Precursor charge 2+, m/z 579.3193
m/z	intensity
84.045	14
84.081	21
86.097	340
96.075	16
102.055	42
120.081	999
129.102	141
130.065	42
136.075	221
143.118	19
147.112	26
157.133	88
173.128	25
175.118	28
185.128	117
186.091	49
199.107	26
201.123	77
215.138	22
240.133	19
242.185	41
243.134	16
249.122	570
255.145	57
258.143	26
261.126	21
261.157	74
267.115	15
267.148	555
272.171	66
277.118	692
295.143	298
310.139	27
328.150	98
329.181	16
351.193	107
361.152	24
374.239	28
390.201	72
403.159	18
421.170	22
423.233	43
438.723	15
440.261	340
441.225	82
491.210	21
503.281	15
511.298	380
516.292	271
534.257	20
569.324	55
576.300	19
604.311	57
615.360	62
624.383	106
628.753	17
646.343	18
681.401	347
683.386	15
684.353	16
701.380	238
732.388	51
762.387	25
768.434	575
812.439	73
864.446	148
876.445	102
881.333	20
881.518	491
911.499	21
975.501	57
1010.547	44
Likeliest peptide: FELSGIAPAPR
Probability: 0.99
Competing matches: none
Modifications: none; Error: -0.0 ppm; Explained intensity: 63%; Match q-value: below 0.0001; Residues whose order the peaks leave open: F1-E2, P8-A9
Marked peaks:
m/z 175.118: y1
m/z 272.171: y2
m/z 440.261: y4
m/z 511.298: y5
m/z 624.383: y6
m/z 681.401: y7
m/z 768.434: y8
m/z 881.518: y9
m/z 277.118: b2
m/z 390.201: b3
m/z 534.257: b5
m/z 255.145: y2-NH3
m/z 423.233: y4-NH3
m/z 249.122: a2
m/z 157.133: internal-IA-CO
m/z 173.128: internal-LS-CO
m/z 185.128: internal-IA
m/z 201.123: internal-LS
m/z 215.138: internal-EL-CO
m/z 240.133: internal-APA
m/z 243.134: internal-EL
m/z 258.143: internal-LSG
m/z 329.181: internal-SGIA
m/z 84.045: imm(E-H2O)
m/z 86.097: imm(L/I)
m/z 102.055: imm(E)
m/z 120.081: imm(F)
Likely interfering peptide: FFYPTELKN, charge 2, m/z 579.80; its peaks: y2 261.157, b2 295.143, y3 374.239, y4 503.281, y6 701.380, y7 864.446

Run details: Derived from Nasonia vitripennis. Protease used: trypsin. Spectra from Q Exactive HF.